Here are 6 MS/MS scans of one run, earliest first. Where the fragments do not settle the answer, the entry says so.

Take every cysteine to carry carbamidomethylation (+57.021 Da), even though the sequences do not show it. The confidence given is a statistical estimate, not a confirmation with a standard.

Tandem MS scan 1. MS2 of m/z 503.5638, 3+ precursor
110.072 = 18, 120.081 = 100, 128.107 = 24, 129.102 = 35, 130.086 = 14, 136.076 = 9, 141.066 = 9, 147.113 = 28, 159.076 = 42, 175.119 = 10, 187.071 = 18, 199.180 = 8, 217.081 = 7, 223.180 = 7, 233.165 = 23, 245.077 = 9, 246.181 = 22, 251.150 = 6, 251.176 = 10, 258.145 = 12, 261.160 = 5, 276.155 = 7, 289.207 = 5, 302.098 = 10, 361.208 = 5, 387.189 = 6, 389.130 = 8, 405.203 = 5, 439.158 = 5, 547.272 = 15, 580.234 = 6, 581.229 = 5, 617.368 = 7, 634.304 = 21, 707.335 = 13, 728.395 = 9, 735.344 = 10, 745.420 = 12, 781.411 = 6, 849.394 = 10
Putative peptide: DADETKEW[Oxidation]IEEK
Confidence: 70%
Matched peaks: 159.076 (a2), 129.102 (y1-H2O), 147.113 (y1), 187.071 (b2), 130.086 (y1-NH3), 258.145 (y2-H2O), 849.394 (y6), 302.098 (b3), 276.155 (y2), 387.189 (y3-H2O)

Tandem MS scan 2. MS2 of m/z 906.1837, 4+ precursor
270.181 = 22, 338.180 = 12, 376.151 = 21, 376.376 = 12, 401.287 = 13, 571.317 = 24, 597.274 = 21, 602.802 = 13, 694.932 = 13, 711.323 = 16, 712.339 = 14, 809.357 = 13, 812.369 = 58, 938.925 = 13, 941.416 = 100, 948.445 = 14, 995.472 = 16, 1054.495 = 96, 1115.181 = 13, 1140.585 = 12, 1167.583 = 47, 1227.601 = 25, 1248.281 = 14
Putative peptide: LLGGQTSYQSAGDPKEDELYETAIIETNCVYR as its M+1 isotope
Confidence: 90%
Matched peaks: 941.416 (y7), 1054.495 (y8), 812.369 (y6), 1167.583 (y9), 597.274 (y4), 995.472 (b19++), 711.323 (y5), 938.925 (b18++), 338.180 (y2)

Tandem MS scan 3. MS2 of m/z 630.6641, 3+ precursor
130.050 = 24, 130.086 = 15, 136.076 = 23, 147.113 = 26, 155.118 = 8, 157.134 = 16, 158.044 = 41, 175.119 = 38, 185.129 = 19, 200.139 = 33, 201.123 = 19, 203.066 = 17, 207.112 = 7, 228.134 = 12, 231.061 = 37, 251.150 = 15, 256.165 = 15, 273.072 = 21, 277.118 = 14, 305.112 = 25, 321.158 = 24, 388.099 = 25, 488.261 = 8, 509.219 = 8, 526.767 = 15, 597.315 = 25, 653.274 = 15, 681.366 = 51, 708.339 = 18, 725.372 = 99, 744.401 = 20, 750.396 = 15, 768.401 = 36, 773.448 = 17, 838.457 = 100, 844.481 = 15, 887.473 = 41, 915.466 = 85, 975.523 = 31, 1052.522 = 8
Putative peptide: [Delta:H(2)C(2)]-RAQLADSFHLQQFFR
Confidence: 60%
Matched peaks: 838.457 (y6), 725.372 (y5), 915.466 (b8), 681.366 (b6), 887.473 (a8), 175.119 (y1), 768.401 (b7), 975.523 (y7), 597.315 (y4), 185.129 (internal-LA), 708.339 (y5-NH3), 203.066 (internal-DS), 157.134 (internal-LA-CO), 526.767 (b9++), 251.150 (internal-HL), 1052.522 (b9), 488.261 (y7++)

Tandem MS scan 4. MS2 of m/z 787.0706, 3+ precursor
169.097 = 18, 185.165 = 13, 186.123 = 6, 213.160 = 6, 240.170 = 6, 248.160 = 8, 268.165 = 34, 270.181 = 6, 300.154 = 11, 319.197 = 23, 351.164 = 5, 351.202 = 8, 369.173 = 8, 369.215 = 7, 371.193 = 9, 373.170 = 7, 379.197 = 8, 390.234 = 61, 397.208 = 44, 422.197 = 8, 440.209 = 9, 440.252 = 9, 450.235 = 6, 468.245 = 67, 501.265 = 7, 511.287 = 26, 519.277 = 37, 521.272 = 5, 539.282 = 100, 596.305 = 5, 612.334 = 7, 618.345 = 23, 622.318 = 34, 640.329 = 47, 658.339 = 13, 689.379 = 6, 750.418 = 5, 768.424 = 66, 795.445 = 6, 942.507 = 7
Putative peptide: APADLASEGPKLEDPPAPHLFGK as its M+2 isotope
Confidence: 30%
Matched peaks: 539.282 (b6), 468.245 (b5), 640.329 (b13++), 397.208 (internal-PADL), 511.287 (a6), 169.097 (b2), 300.154 (internal-ADL), 440.252 (a5), 371.193 (internal-ADLA), 351.202 (y3), 450.235 (b5-H2O), 186.123 (y2-H2O), 521.272 (b6-H2O)

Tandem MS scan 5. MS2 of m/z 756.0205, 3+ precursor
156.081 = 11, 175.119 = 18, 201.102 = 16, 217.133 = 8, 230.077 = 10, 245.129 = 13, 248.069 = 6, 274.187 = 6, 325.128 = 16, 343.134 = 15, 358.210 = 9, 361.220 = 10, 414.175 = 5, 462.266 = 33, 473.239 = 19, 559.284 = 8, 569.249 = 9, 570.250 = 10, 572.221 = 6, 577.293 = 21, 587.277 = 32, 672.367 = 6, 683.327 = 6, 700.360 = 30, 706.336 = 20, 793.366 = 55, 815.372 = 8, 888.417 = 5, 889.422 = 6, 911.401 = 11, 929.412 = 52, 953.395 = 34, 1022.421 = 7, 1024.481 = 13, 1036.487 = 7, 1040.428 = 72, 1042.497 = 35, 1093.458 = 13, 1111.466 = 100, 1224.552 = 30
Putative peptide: [Acetyl]-WNPFIDNIIASCSEDTSVR
Confidence: 90%
Matched peaks: 1111.466 (y10), 1040.428 (y9), 793.366 (y7), 929.412 (b7), 1042.497 (b8), 953.395 (y8), 462.266 (y4), 587.277 (internal-PFIDN), 1224.552 (y11), 577.293 (y5), 706.336 (y6), 473.239 (internal-PFID), 175.119 (y1), 325.128 (b2-H2O), 201.102 (a1), 1024.481 (b8-H2O), 1093.458 (y10-H2O), 245.129 (internal-PF), 911.401 (b7-H2O), 230.077 (internal-DN), 361.220 (y3), 569.249 (b4-H2O), 358.210 (internal-PFI), 815.372 (b6), 217.133 (internal-PF-CO), 559.284 (y5-H2O), 1022.421 (y9-H2O), 248.069 (internal-SC), 274.187 (y2)

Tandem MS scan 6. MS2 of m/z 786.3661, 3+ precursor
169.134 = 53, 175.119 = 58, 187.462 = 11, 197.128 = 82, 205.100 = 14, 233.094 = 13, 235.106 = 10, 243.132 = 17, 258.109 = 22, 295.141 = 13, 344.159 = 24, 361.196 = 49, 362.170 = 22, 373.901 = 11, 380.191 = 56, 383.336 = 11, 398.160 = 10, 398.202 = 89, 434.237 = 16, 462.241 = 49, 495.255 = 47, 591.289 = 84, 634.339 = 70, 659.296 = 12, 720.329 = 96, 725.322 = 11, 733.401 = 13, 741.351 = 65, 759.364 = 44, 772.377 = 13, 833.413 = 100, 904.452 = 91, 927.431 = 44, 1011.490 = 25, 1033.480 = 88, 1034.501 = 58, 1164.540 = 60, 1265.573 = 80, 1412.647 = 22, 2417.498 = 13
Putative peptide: [Delta:H(2)C(2)]-VASNPYTWFTMEALEETWR
Confidence: 90%
Matched peaks: 833.413 (y6), 720.329 (y5), 904.452 (y7), 398.202 (b4), 591.289 (y4), 197.128 (b2), 1265.573 (y10), 741.351 (b7-H2O), 1164.540 (y9), 175.119 (y1), 380.191 (b4-H2O), 169.134 (a2), 361.196 (y2), 462.241 (y3), 495.255 (b5), 927.431 (b8-H2O), 759.364 (b7), 344.159 (internal-PYT-H2O), 362.170 (internal-PYT), 1412.647 (y11), 243.132 (internal-LE), 205.100 (internal-TM-CO), 233.094 (internal-TM)

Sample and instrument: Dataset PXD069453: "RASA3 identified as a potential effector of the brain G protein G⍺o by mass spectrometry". Sample origin: Mus musculus. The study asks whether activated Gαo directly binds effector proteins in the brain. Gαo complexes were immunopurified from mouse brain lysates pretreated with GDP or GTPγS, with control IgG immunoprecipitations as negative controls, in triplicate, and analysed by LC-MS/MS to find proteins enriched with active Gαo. Proteins were proteolysed with trypsin. Fragmentation: HCD; instrument: Q Exactive Plus.